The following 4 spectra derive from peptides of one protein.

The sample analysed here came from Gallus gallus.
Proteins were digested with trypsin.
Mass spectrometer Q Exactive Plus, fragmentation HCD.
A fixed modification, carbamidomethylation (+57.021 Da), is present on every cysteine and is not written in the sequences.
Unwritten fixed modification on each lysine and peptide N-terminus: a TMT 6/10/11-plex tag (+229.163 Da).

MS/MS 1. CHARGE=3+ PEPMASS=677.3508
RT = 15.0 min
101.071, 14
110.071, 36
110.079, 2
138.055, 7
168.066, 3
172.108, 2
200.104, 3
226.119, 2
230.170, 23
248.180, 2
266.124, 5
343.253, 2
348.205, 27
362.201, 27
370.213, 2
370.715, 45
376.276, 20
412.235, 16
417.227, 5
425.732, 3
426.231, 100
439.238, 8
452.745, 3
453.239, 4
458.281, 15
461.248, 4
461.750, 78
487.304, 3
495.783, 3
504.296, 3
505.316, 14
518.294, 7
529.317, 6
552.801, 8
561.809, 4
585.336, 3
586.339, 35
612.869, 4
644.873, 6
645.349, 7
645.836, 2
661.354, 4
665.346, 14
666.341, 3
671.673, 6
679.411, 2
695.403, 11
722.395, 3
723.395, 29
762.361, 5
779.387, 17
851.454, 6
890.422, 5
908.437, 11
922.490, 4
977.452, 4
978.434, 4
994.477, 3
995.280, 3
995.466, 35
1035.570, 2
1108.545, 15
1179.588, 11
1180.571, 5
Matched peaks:
Imm-Q: 101.07
Imm-H: 110.07
QA-CO internal: 172.11
QA internal: 200.10
tag ion: 230.17
HQ internal: 266.12
b1: 343.25
b5(2+): 362.20
y1: 376.28
b6-H2O(2+): 417.23
b6(2+): 426.23
b7-H2O(2+): 452.75
b7-NH3(2+): 453.24
b2: 458.28
b7(2+): 461.75
y2-H2O: 487.30
y2: 505.32
b8(2+): 518.29
b3: 529.32
b9-H2O(2+): 552.80
b9(2+): 561.81
b4: 586.34
y3: 665.35
parent-NH3(3+): 671.67
a5: 695.40
b5: 723.40
y4-NH3: 762.36
y4: 779.39
b6: 851.45
y5-H2O: 890.42
y5: 908.44
b7: 922.49
y6-H2O: 977.45
y6-NH3: 978.43
y6: 995.47
b8: 1035.57
y7: 1108.55
y8: 1179.59
Rank 1: LDAGHQALSENCEK
Match confidence: very strong
Other possibilities: none in contention

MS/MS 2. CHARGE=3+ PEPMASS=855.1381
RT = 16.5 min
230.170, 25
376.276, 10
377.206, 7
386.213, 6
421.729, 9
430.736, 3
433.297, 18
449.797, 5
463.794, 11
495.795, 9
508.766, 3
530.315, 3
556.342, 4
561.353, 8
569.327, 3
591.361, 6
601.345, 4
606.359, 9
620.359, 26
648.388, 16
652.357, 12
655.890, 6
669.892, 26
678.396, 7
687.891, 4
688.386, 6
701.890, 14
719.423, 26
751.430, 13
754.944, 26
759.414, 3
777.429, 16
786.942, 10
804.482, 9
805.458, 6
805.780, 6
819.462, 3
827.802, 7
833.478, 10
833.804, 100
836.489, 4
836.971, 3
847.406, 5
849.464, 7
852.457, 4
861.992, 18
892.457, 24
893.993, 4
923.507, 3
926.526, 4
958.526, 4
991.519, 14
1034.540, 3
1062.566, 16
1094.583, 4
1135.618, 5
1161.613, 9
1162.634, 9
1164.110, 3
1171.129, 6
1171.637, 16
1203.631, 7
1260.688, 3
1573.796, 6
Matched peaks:
tag ion: 230.17
y1: 376.28
b1: 377.21
y2: 433.30
b4(2+): 495.80
y3: 561.35
b3-CH4SO: 569.33
y4: 648.39
b7(2+): 652.36
b8(2+): 701.89
b9(2+): 751.43
y5-H2O: 759.41
y5: 777.43
b10(2+): 786.94
parent-CH4SO(3+): 833.80
b11(2+): 836.49
parent-NH3(3+): 849.46
y6: 892.46
b12(2+): 893.99
b13(2+): 958.53
y7: 991.52
y8: 1062.57
b16(2+): 1094.58
y9: 1161.61
y10: 1260.69
y13: 1573.80
Rank 1: M(+15.99)QQKPSEVVAVDESQGK
Match confidence: very strong
Other possibilities: none in contention

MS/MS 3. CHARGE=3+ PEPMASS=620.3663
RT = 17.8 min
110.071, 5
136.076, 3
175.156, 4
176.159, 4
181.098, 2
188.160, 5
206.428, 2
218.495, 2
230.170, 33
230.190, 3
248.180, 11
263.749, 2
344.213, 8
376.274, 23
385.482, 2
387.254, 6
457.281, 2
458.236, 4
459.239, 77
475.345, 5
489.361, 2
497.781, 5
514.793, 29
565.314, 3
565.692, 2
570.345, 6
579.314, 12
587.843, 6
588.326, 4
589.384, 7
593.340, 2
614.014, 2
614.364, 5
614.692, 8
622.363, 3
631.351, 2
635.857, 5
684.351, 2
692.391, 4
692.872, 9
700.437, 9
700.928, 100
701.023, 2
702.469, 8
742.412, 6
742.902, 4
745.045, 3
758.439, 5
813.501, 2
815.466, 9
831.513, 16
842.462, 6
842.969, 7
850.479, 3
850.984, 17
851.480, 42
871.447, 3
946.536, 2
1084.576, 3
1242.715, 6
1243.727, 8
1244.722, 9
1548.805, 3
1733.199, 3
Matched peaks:
tag ion: 230.17
b1: 344.21
y1: 376.27
b4(2+): 457.28
b2: 459.24
y2: 475.35
b5(2+): 514.79
DPK internal: 570.35
b6(2+): 579.31
y3: 589.38
parent-H2O(3+): 614.36
parent-NH3(3+): 614.69
b7(2+): 635.86
b8-NH3(2+): 684.35
b8(2+): 692.87
y8(2+): 700.93
y4: 702.47
b9(2+): 742.41
y9(2+): 758.44
y5-H2O: 813.50
y5: 831.51
y6: 946.54
Rank 1: NDPKDELNVK
Match confidence: very strong
Other possibilities: none in contention

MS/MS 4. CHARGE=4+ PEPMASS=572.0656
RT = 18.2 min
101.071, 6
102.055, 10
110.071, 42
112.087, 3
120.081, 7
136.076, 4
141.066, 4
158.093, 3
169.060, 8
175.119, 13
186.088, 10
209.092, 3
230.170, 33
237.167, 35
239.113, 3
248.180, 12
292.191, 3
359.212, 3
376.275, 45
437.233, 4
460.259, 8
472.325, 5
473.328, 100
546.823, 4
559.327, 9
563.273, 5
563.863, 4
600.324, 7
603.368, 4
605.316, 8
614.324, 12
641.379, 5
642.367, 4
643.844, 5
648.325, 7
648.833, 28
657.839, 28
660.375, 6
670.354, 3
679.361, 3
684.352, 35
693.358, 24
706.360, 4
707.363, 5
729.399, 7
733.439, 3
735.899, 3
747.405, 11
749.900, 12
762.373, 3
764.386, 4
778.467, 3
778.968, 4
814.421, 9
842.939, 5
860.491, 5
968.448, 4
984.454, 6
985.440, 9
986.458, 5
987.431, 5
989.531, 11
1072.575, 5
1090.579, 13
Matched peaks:
Imm-Q: 101.07
Imm-E: 102.06
Imm-H: 110.07
GQ-CO internal: 158.09
GQ internal: 186.09
tag ion: 230.17
y2(2+): 237.17
TH internal: 239.11
b1: 359.21
y1: 376.28
b2: 460.26
y2: 473.33
b3: 559.33
b9-H2O(2+): 605.32
b9(2+): 614.32
y4-NH3: 641.38
b4-H2O: 642.37
b10-H2O(2+): 648.83
b10(2+): 657.84
b4: 660.38
b11-H2O(2+): 684.35
b11(2+): 693.36
b5-H2O: 729.40
b5: 747.41
b12(2+): 749.90
b13(2+): 814.42
b14(2+): 842.94
b6: 860.49
b7: 989.53
b8-H2O: 1072.58
b8: 1090.58
Rank 1: ETVTSIETHSALEGQPK
Match confidence: very strong
Other possibilities: none in contention

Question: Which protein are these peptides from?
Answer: TP53-binding protein 1 (TP53BP1, A0A8V0X611).